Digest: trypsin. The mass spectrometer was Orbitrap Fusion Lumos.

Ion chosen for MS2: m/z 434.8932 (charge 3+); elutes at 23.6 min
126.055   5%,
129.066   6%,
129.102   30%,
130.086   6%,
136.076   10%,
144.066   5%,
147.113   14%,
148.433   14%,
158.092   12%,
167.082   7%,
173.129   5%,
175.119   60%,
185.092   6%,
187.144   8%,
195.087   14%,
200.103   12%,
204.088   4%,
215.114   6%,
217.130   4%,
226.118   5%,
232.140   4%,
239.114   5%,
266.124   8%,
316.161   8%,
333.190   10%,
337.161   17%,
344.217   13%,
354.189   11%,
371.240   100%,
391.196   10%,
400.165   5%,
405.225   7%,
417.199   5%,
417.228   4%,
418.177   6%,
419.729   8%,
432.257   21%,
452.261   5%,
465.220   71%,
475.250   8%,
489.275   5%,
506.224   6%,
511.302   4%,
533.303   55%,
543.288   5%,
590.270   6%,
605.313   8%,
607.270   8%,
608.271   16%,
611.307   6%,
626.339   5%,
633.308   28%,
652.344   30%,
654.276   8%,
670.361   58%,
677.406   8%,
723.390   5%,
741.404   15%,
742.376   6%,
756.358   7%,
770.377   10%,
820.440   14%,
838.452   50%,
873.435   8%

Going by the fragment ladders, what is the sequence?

The precursor, m/z 434.8932 with charge state 3+, has neutral mass 1301.658 Da.

y fragments, read from the C-terminus, starting with one water and one proton (19.018):
y1 175.119: +156.101 = R
y2 232.140: +57.021 = G
y3 333.190: +101.050 = T
y4 432.257: +99.067 = V
y5 533.303: +101.046 = T
y6 670.361: +137.058 = H
y7 741.404: +71.043 = A
y8 838.452: +97.048 = P
Subtracting the last y ion from MH+: 464.21 = unidentified residues

In the b series, reading runs from the N-terminus and begins at a proton (1.007):
b2 195.087: +194.080 = a gap that fits G + H (order open)
b3 266.124: +71.037 = A
b4 337.161: +71.037 = A
b5 465.220: +128.059 = Q
b7 633.308: +168.088 = a gap that fits A + P (order open)

Reading, N- to C-terminus: <gap 194.080>AAQPAHTVTGR (unresolved stretches are given as masses).

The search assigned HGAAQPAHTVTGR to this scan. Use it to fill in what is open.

HG weighs 194.080, for the gap of 194.080.
Peptide mass: 1301.659 Da (calculated).

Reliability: very strong
Fragment matches: 129.066 internal-GA; 158.092 y1-NH3; 175.119 y1; 195.087 b2; 200.103 internal-AQ; 215.114 y2-NH3; 226.118 internal-QP; 232.140 y2; 239.114 internal-HT; 266.124 b3; 316.161 y3-NH3; 333.190 y3; 337.161 b4; 419.729 y8++; 432.257 y4; 465.220 b5; 475.250 y9-NH3++; 533.303 y5; 605.313 a7; 633.308 b7; 670.361 y6; 723.390 y7-H2O; 741.404 y7; 820.440 y8-H2O; 838.452 y8